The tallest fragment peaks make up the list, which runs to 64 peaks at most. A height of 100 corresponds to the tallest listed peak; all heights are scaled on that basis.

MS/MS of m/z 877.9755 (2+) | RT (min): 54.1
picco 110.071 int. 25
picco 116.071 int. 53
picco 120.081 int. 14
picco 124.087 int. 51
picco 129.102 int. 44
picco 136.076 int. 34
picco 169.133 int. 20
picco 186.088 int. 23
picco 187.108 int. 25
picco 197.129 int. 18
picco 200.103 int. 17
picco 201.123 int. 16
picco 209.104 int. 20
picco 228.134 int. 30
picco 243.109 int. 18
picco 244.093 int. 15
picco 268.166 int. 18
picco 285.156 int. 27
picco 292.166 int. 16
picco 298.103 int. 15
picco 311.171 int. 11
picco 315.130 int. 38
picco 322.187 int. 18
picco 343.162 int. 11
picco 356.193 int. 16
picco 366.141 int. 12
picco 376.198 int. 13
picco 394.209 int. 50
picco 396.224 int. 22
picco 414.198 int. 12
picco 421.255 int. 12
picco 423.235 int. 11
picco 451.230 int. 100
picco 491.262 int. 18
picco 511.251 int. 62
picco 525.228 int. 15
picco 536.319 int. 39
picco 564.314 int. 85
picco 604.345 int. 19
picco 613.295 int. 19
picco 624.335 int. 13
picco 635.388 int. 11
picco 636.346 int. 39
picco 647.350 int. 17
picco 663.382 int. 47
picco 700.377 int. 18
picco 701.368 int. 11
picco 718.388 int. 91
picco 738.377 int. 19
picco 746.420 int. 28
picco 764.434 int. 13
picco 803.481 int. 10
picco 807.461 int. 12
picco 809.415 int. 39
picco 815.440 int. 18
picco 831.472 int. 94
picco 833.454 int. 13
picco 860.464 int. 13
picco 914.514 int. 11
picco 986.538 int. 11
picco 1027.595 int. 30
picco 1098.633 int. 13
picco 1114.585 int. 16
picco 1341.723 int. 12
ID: LNGAYKAIPVAQDLNAP
Match confidence: near certain, 99%
Modified residues: none
Share of listed intensity explained: 43%
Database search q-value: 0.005
Protein's organism: Homo sapiens
Measured neutral mass: 1753.936 Da
Order not shown by the fragments: L1-N2, Y5-K6, P9-V10, Q12-D13, L14-N15
Ion assignments:
picco 110.071 int. 25 "none"
picco 116.071 int. 53 "y1"
picco 120.081 int. 14 "none"
picco 124.087 int. 51 "none"
picco 129.102 int. 44 "none"
picco 136.076 int. 34 "imm Y"
picco 169.133 int. 20 "none"
picco 186.088 int. 23 "none"
picco 187.108 int. 25 "y2"
picco 197.129 int. 18 "none"
picco 200.103 int. 17 "none"
picco 201.123 int. 16 "none"
picco 209.104 int. 20 "none"
picco 228.134 int. 30 "b2"
picco 243.109 int. 18 "int. NGA"
picco 244.093 int. 15 "none"
picco 268.166 int. 18 "int. PVA"
picco 285.156 int. 27 "b3"
picco 292.166 int. 16 "none"
picco 298.103 int. 15 "none"
picco 311.171 int. 11 "none"
picco 315.130 int. 38 "int. AQD"
picco 322.187 int. 18 "none"
picco 343.162 int. 11 "int. DLN"
picco 356.193 int. 16 "b4"
picco 366.141 int. 12 "none"
picco 376.198 int. 13 "none"
picco 394.209 int. 50 "none"
picco 396.224 int. 22 "y4-18"
picco 414.198 int. 12 "int. VAQD"
picco 421.255 int. 12 "none"
picco 423.235 int. 11 "none"
picco 451.230 int. 100 "none"
picco 491.262 int. 18 "none"
picco 511.251 int. 62 "y5-18"
picco 525.228 int. 15 "none"
picco 536.319 int. 39 "none"
picco 564.314 int. 85 "none"
picco 604.345 int. 19 "none"
picco 613.295 int. 19 "none"
picco 624.335 int. 13 "int. PVAQDL"
picco 635.388 int. 11 "none"
picco 636.346 int. 39 "none"
picco 647.350 int. 17 "b6"
picco 663.382 int. 47 "none"
picco 700.377 int. 18 "y13^2"
picco 701.368 int. 11 "b7-17"
picco 718.388 int. 91 "b7"
picco 738.377 int. 19 "none"
picco 746.420 int. 28 "none"
picco 764.434 int. 13 "none"
picco 803.481 int. 10 "a8"
picco 807.461 int. 12 "none"
picco 809.415 int. 39 "y8-18"
picco 815.440 int. 18 "none"
picco 831.472 int. 94 "b8"
picco 833.454 int. 13 "none"
picco 860.464 int. 13 "none"
picco 914.514 int. 11 "none"
picco 986.538 int. 11 "none"
picco 1027.595 int. 30 "b10"
picco 1098.633 int. 13 "b11"
picco 1114.585 int. 16 "none"
picco 1341.723 int. 12 "b13"

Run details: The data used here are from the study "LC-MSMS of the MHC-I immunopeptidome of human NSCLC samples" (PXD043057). Organism of origin: Homo sapiens. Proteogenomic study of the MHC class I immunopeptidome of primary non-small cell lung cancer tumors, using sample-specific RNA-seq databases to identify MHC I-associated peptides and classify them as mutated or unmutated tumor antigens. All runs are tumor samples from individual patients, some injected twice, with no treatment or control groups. Experimental condition: material: lung tumor tissue; clinical group: non-small cell lung carcinoma; extract: MHC class I immunoprecipitation (W6/32), eluted peptides. Measurement was carried out with no protease digestion. The mass spectrometer used for acquisition was orbitrap.